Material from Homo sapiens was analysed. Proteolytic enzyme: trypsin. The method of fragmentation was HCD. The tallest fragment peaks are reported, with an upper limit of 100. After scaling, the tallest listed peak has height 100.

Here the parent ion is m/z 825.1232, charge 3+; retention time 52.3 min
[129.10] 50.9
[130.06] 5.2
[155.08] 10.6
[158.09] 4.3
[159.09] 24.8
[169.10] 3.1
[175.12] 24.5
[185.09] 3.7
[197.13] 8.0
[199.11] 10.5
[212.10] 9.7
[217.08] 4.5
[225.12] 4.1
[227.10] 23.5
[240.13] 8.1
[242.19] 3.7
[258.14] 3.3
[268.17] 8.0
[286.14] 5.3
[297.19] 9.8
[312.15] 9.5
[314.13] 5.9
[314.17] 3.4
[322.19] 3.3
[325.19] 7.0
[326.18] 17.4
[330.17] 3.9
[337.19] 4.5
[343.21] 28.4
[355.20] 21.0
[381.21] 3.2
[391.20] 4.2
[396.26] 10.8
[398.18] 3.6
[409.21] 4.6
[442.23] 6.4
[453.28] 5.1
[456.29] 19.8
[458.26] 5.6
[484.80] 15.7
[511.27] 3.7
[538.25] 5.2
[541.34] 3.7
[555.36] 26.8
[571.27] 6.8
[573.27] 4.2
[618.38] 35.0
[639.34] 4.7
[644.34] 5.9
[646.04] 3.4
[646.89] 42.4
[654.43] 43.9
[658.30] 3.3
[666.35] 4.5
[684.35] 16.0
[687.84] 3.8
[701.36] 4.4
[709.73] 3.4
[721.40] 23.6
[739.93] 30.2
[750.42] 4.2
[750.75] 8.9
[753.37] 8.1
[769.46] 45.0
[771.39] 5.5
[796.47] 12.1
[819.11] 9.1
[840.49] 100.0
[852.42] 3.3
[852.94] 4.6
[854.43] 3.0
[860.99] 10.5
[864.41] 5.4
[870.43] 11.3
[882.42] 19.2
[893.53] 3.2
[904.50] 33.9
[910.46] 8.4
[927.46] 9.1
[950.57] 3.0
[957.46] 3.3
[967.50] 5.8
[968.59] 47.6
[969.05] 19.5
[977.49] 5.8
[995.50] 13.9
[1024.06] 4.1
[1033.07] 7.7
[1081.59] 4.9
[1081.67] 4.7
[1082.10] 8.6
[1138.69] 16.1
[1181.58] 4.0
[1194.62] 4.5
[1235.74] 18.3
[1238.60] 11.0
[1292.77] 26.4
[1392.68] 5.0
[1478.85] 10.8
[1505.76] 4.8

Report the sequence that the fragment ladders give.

The precursor, m/z 825.1232 with charge state 3+, has neutral mass 2472.348 Da.

y ladder, starting at 19.018 for water plus a proton, read from the C-terminus:
y1 175.12: +156.10 = R
y3 343.21: +168.09 = maybe A + P; order not shown
y4 456.29: +113.08 = L/I
y5 555.36: +99.07 = V
y6 654.43: +99.07 = V
y7 769.46: +115.03 = D
y8 840.49: +71.03 = A
y9 968.59: +128.10 = K
y10 1081.67: +113.08 = L/I
y11 1138.69: +57.02 = G
y12 1235.74: +97.05 = P
y13 1292.77: +57.03 = G
y14 1478.85: +186.08 = W
The whole peptide (MH+) lies 994.51 above the last y ion, matching an open gap

From a start of one proton (1.007), the b ions read from the N-terminal end:
b? 225.12: +224.11 = an open gap
b? 312.15: +87.03 = S
b? 409.21: +97.06 = P
b? 538.25: +129.04 = E
b? 666.35: +128.10 = K
b? 753.37: +87.02 = S
b? 882.42: +129.05 = E
b? 995.50: +113.08 = L/I
b? 1181.58: +186.08 = W
b? 1238.60: +57.02 = G
b? 1392.68: +154.08 = maybe G + P; order not shown
b? 1505.76: +113.08 = L/I

Sequence with mass gaps: [224.11 Da]SPEKSELWGPGLKADVVL[168.09 Da]R. Each L may be isoleucine.

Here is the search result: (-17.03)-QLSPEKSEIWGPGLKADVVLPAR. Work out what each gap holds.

The gap of 224.11 is (-17.03)-QL, calculated 224.116.
The gap of 168.09 is PA, calculated 168.090.
Its calculated mass is 2472.338 Da, and the precursor gives 2472.348.

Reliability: 99%
Explained peaks:
GP internal	155.08
y1-NH3	158.09
W immonium	159.09
PA internal	169.10
y1	175.12
SP internal	185.09
a2	197.13
PE-CO internal	199.11
GPG internal	212.10
SE internal	217.08
b2	225.12
PE internal	227.10
EK-H2O internal	240.13
LK internal	242.19
EK internal	258.14
PGL internal	268.17
ADV internal	286.14
b3	312.15
SPE internal	314.13
DVV internal	314.17
GPGL internal	325.19
y3-NH3	326.18
SEI internal	330.17
PEK-H2O internal	337.19
y3	343.21
PEK internal	355.20
a4	381.21
b4-H2O	391.20
PGLK internal	396.26
WGPG internal	398.18
b4	409.21
SPEK internal	442.23
y4	456.29
KSEI internal	458.26
y9^2	484.80
b5	538.25
y10^2	541.34
y5	555.36
PEKSE internal	571.27
y12^2	618.38
y13^2	646.89
y6	654.43
b6	666.35
PEKSEI internal	684.35
b13-H2O^2	687.84
y20^3	721.40
y14^2	739.93
y21^3	750.42
y21^3 iso1	750.75
b7	753.37
y7	769.46
y15^2	796.47
precursor-H2O^3	819.11
y8	840.49
b16^2	852.94
a8	854.43
y16^2	860.99
b8-H2O	864.41
b8	882.42
y17^2	904.50
b17^2	910.46
y9-H2O	950.57
a9	967.50
y9	968.59
b9-H2O	977.49
b9	995.50
y19-H2O^2	1024.06
y19^2	1033.07
y10	1081.67
y11	1138.69
b10	1181.58
y12	1235.74
b11	1238.60
y13	1292.77
b13	1392.68
y14	1478.85
b14	1505.76